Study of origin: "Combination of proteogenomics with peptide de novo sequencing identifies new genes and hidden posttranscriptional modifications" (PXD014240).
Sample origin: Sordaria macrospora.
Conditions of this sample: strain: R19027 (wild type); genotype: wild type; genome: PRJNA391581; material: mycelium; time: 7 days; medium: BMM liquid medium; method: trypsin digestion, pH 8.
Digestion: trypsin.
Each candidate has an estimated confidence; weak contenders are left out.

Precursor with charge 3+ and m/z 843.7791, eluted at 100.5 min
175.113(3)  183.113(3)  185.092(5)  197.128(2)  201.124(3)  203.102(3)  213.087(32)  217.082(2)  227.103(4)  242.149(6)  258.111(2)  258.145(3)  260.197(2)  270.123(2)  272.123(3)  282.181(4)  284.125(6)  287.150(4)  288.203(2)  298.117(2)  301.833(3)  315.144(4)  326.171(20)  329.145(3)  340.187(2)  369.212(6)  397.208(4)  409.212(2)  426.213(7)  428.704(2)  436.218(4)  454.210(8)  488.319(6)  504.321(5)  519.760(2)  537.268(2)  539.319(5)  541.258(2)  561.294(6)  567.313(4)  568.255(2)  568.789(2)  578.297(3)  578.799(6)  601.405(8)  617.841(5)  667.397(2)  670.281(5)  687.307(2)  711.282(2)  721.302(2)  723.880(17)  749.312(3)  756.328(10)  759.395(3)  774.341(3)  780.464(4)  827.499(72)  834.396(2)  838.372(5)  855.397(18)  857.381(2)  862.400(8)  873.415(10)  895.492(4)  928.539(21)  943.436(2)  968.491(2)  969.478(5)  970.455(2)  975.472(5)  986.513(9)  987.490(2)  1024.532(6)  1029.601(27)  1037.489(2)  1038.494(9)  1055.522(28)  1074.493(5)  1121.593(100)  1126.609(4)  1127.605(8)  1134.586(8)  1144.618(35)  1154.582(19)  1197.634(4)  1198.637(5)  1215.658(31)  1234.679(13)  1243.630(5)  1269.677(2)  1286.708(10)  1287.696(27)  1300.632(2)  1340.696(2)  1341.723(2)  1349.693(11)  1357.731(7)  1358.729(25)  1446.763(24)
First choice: QWGVDTSVLSVAAADTTPELSILR
ID confidence: very strong, 99%
Formula: C111H181N29O38; Theoretical neutral mass: 2528.3122 Da; Intensity explained: 48%; Protein match: glucokinase (SMACR_01265, A0A8S8ZXR2); Protein's organism: Sordaria macrospora; Observed mass: 2528.315 Da; Stretches of unproven order: Q1-W2, G3-T6, L9-V11, P18-E19, S21-I22, L23-R24
Fragment matches:
- y2, 288.203
- y4, 488.319
- y5, 601.405
- y7, 827.499
- y8, 928.539
- y9, 1029.601
- y10, 1144.618
- y11, 1215.658
- y12, 1286.708
- y13, 1357.731
- b2, 315.144
- b6, 687.307
- b7, 774.341
- b8, 873.415
- b12, 1243.630
- y10-H2O, 1126.609
- y10-NH3, 1127.605
- y11-H2O, 1197.634
- y11-NH3, 1198.637
- y12-NH3, 1269.677
- y13-NH3, 1340.696
- b2-NH3, 298.117
- b4-NH3, 454.210
- b5-H2O, 568.255
- b6-NH3, 670.281
- b7-H2O, 756.328
- b8-H2O, 855.397
- b9-H2O, 968.491
- b9-NH3, 969.478
- b10-H2O, 1055.522
- b11-H2O, 1154.582
- a2, 287.150
- internal LS-H2O, 183.113
- internal TT-H2O, 185.092
- internal LS, 201.124
- internal TT, 203.102
- internal DT, 217.082
- internal PE, 227.103
- internal VAA, 242.149
- internal AAD, 258.111
- internal SVA, 258.145
- internal GVD, 272.123
- internal AAAD, 329.145
- internal PEL, 340.187